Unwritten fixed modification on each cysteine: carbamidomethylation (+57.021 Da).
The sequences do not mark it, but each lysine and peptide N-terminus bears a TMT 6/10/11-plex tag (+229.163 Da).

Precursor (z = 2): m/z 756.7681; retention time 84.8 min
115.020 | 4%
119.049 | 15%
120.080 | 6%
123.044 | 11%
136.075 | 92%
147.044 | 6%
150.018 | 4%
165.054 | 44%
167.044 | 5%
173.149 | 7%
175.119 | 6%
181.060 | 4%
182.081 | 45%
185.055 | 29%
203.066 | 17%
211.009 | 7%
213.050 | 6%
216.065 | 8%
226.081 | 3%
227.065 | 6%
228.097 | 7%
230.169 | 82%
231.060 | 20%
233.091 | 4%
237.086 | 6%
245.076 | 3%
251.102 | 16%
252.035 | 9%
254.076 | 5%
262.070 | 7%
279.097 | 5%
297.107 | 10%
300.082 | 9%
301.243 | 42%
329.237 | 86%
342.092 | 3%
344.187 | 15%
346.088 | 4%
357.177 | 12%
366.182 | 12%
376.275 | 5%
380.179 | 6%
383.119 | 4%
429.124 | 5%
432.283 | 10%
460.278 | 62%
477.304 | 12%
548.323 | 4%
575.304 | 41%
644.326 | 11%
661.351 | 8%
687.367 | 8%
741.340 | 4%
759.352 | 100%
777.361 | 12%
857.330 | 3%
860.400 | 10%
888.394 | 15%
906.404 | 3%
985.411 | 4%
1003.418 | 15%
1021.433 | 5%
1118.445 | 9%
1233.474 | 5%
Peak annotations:
mz,ion
182.081,y1
297.107,y2
329.237,b1
460.278,b2
575.304,b3
857.330,b5
279.097,y2-H2O
644.326,b4-H3PO4
759.352,b5-H3PO4
888.394,b6-H3PO4
1003.418,b7-H3PO4
1118.445,b8-H3PO4
1233.474,b9-H3PO4
301.243,a1
432.283,a2
203.066,internal DD-CO
227.065,internal DE-H2O
231.060,internal DD
245.076,internal DE
346.088,internal DDD
136.075,imm(Y)
230.169,intact tag
Top candidate: VMDS(+79.97)DEDDDY (confidence 99%)
Modified residues: phosphorylation on S4
Elemental formula: C55[13C]4H87N11[15N]O30PS
Error: +0.2 ppm
Matched intensity: 66%
Species: Homo sapiens
Neutral mass: 1511.522 Da
Stretches of unproven order: S4-D5, E6-D8

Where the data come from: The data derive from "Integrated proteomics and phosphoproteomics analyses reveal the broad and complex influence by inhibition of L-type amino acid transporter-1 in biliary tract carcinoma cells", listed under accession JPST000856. Sample origin: Homo sapiens. Sample details: strain: KKU-055; material: biliary tract cancer cells; extract: whole proteome. The proteins underwent trypsin digestion. The instrument used was Q Exactive.